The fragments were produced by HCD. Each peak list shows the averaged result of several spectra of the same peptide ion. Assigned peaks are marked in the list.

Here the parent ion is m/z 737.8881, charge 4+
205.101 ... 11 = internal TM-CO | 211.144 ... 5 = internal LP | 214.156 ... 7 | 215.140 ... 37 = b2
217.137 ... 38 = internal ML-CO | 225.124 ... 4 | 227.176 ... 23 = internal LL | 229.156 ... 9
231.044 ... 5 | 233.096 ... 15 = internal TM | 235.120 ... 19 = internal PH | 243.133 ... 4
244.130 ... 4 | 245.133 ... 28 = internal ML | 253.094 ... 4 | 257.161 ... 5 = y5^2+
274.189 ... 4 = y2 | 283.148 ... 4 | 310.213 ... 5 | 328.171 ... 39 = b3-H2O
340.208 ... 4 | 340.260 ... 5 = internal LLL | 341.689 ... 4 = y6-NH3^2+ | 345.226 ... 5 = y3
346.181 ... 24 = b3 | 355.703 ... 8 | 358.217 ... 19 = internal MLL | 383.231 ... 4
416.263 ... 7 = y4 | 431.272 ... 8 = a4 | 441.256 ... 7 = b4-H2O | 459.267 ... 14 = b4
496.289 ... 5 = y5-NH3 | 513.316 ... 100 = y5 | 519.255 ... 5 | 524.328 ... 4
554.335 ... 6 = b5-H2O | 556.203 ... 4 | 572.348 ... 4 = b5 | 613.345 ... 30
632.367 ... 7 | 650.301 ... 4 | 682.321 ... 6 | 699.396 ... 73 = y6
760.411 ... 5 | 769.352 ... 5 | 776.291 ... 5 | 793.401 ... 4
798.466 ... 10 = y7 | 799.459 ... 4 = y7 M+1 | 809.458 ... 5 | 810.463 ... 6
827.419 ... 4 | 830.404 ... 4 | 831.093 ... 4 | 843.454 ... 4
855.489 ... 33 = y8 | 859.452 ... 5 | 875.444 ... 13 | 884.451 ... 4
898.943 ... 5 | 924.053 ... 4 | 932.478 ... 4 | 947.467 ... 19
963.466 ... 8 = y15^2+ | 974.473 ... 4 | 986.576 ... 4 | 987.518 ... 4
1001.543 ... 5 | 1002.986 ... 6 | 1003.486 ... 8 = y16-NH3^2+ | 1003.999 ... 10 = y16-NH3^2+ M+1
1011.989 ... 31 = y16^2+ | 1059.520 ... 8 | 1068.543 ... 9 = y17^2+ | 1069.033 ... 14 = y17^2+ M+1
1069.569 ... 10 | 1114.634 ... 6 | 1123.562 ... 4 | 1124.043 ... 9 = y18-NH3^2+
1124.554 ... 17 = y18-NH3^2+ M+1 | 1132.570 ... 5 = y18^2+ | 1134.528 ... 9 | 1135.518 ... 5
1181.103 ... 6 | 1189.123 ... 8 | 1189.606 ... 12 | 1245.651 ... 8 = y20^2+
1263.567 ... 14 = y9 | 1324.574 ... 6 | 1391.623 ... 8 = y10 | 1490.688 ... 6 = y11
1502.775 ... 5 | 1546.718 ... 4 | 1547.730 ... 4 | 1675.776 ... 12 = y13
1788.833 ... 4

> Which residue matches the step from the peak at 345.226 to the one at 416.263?
The gap comes to 71.037. The residue that fits is alanine (A), residue mass 71.037.

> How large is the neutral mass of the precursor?
2947.523 Da, the result of (m/z minus 1.00728) times 4.

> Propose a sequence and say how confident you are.
LTMLLLQLPHIGQVQC[Glutathione]GVWPAAVR
Confidence: 0.99

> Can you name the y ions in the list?
y2, y3, y4, y5, y6, y7, y8, y9, y10, y11, y13, y15, y16, y17, y18 and y20.

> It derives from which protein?
Aspartate--ammonia ligase (asnA, P00963), residues 300 to 323.